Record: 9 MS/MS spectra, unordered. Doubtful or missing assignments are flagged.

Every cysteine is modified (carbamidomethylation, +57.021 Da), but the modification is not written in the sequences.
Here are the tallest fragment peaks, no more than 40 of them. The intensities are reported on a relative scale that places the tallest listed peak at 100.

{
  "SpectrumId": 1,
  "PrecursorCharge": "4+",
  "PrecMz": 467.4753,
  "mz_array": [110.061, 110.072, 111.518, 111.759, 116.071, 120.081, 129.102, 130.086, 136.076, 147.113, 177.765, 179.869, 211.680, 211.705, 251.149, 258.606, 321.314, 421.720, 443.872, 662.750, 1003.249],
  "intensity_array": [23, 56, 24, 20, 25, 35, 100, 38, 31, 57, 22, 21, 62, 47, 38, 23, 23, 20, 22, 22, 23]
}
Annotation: -
Sequences that fit: none found
Observed mass: 1865.872 Da

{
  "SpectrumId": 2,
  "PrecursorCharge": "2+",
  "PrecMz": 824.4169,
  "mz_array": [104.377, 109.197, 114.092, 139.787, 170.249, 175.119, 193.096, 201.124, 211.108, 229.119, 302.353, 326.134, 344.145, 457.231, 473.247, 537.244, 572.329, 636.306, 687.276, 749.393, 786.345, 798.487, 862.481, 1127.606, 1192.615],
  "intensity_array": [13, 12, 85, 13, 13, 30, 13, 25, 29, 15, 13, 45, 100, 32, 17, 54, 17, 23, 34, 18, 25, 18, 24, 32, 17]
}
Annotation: -
Sequences that fit: unidentified
Observed mass: 1646.819 Da

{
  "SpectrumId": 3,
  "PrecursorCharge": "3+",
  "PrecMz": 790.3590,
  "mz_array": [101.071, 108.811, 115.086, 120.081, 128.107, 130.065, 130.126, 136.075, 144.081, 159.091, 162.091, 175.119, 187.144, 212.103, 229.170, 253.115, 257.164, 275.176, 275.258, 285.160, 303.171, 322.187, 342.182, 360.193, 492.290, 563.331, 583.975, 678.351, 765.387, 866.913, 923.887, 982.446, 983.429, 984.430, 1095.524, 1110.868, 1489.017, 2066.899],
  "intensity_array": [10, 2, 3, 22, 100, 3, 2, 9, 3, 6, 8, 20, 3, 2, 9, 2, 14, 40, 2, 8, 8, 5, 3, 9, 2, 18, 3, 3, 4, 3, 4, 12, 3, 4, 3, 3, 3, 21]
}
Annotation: -
Sequences that fit: unknown
Observed mass: 2368.055 Da

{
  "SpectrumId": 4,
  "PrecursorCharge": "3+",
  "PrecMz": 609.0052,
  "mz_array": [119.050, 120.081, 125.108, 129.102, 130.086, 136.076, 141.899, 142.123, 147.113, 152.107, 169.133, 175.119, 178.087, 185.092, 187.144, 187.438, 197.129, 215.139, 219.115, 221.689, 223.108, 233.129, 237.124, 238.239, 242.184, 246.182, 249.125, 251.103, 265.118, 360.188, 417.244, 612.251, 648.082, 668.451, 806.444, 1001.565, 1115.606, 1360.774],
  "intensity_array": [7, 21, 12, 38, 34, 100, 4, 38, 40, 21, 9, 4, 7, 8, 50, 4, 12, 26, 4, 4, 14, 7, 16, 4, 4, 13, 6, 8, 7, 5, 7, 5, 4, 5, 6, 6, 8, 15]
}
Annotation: 120.081 = Imm-F, 129.102 = y1-18, 130.086 = y1-17, 136.076 = Imm-Y, 147.113 = y1, 185.092 = internal-SP, 187.144 = a2, 197.129 = b2-18, 215.139 = b2, 219.115 = internal-FA, 223.108 = internal-YS-28, 237.124 = internal-TY-28, 246.182 = y2, 251.103 = internal-YS, 265.118 = internal-TY, 360.188 = b3-18, 417.244 = y4, 1360.774 = y12
Sequences that fit: {"LTYSPYVRPIFAGNVK": "90%"}
Theoretical neutral mass: 1823.9934 Da | Mass error: +0.2 ppm | Backbone bonds with an ion: 5 of 15 | Observed mass: 1823.994 Da | Order not shown by the fragments: L1-T2, Y3-S4, P5-A12, G13-N14

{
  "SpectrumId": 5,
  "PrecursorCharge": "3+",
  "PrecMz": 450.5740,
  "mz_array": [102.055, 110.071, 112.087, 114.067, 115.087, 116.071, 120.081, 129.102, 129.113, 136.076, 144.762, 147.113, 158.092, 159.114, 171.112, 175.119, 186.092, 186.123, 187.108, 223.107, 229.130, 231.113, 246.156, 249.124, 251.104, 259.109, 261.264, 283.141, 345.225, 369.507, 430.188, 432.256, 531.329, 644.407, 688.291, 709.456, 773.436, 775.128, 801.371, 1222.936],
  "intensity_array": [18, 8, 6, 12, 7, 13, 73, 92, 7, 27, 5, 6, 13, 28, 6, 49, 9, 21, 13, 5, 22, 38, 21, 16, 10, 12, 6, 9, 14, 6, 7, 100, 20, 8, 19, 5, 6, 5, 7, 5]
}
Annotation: 102.055 = a1, 112.087 = Imm-R-17, 120.081 = Imm-F, 129.113 = Imm-R, 158.092 = y1-17, 159.114 = internal-VS-28, 171.112 = internal-VA, 175.119 = y1, 186.123 = internal-GK, 187.108 = internal-VS, 229.130 = y2-17, 246.156 = y2, 249.124 = a2, 259.109 = b2-18, 345.225 = y3, 432.256 = y4, 531.329 = y5, 644.407 = y6, 688.291 = b6-18, 801.371 = b7-18
Sequences that fit: {"EFDGKELVSVAR": "98%"}
Theoretical neutral mass: 1348.6987 Da | Mass error: +1.1 ppm | Backbone bonds with an ion: 6 of 11 | Observed mass: 1348.700 Da | Order not shown by the fragments: E1-E6

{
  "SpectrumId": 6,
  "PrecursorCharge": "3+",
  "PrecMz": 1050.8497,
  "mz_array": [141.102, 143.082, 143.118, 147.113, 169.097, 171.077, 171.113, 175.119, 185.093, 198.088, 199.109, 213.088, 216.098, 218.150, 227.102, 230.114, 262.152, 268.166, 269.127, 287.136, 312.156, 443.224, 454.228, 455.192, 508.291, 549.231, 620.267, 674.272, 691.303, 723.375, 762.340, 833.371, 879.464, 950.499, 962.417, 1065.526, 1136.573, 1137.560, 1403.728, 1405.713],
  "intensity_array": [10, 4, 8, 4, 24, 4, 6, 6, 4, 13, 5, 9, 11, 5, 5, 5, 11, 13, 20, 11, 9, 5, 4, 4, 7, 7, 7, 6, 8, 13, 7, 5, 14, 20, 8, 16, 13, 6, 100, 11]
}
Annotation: -
Sequences that fit: unassigned
Observed mass: 3149.527 Da

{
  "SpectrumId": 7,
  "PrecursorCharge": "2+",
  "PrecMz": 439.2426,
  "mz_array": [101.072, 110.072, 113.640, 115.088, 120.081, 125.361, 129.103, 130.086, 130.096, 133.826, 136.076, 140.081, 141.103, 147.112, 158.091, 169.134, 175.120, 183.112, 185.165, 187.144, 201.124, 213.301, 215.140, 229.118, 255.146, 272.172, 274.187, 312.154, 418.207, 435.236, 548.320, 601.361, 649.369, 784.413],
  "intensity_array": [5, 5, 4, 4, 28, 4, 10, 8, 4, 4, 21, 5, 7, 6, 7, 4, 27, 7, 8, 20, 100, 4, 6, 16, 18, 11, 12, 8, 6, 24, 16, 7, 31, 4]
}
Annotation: 136.076 = Imm-Y, 158.091 = y1-17, 175.120 = y1, 187.144 = internal-LT-28, 201.124 = a2, 215.140 = internal-LT, 229.118 = b2, 255.146 = y2-17, 272.172 = y2, 312.154 = b3-18, 418.207 = y3-17, 435.236 = y3, 548.320 = y4, 649.369 = y5
Sequences that fit: {"DLTIYPR": "45%", "DLTLYPR": "45%"}
Observed mass: 876.471 Da

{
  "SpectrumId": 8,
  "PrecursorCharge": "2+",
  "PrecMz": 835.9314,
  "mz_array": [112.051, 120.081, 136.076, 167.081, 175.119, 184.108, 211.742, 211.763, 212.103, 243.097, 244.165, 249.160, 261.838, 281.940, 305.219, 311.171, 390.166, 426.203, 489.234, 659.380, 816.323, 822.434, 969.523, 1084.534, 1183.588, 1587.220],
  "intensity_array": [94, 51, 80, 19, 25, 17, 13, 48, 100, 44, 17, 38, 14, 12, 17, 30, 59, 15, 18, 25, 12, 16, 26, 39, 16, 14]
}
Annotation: 120.081 = Imm-F, 136.076 = Imm-Y, 175.119 = y1, 249.160 = a2, 311.171 = internal-PNV, 659.380 = y6, 822.434 = y7, 969.523 = y8, 1084.534 = y9, 1183.588 = y10
Sequences that fit: {"LYPNVDFYSGIVQR": "90%"}
Theoretical neutral mass: 1669.8464 Da | Mass error: +1.1 ppm | Backbone bonds with an ion: 6 of 13 | Observed mass: 1669.848 Da | Order not shown by the fragments: L1-N4, S9-Q13

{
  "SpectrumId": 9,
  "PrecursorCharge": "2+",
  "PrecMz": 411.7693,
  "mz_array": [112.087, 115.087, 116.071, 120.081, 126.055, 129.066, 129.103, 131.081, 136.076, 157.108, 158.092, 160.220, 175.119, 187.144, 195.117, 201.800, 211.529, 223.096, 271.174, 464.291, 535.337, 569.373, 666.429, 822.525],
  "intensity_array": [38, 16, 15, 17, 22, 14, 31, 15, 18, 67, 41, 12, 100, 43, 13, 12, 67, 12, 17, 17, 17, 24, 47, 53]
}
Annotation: 112.087 = Imm-R-17, 157.108 = y1-18, 158.092 = y1-17, 175.119 = y1, 271.174 = y2-17, 464.291 = b4, 535.337 = b5, 569.373 = y5, 666.429 = y6, 822.525 = p
Sequences that fit: {"RPPIALR": "95%"}
Theoretical neutral mass: 821.5236 Da | Mass error: +0.6 ppm | Backbone bonds with an ion: 5 of 6 | Observed mass: 821.524 Da | Order not shown by the fragments: P3-I4

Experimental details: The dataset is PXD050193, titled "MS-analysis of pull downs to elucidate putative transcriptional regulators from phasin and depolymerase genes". The biological material was derived from Cupriavidus necator H16. Enzymatic digestion was performed using trypsin. The experiment used Q Exactive HF as its mass spectrometer. Fragment m/z values are singly charged equivalents where a charge could be assigned, and as recorded otherwise.